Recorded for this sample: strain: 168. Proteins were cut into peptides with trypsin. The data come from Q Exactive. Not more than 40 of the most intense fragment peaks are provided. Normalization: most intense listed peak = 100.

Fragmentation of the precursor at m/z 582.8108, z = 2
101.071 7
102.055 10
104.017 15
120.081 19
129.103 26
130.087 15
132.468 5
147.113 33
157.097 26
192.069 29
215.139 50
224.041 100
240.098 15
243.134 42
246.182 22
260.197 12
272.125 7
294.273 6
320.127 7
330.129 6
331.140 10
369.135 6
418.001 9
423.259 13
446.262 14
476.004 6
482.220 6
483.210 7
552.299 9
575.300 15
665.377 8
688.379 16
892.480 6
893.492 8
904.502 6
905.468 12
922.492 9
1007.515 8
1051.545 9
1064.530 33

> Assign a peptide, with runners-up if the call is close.
1) LEQELEYLK, 99%

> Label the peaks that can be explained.
101.071 is imm. Q; 102.055 is imm. E; 129.103 is y1-H2O+; 130.087 is y1-NH3+; 147.113 is y1+; 215.139 is a2+; 243.134 is b2+; 260.197 is y2+; 423.259 is y3+; 482.220 is b4-H2O+; 483.210 is b4-NH3+; 552.299 is y4+; 665.377 is y5+; 905.468 is y7-NH3+; 922.492 is y7+; 1051.545 is y8+

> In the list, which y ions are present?
y1, y2, y3, y4, y5, y7 and y8.

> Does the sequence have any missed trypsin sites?
None.

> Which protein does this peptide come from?
Transcription elongation factor GreA (greA, P80240), residues 17 to 25.

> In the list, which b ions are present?
b2.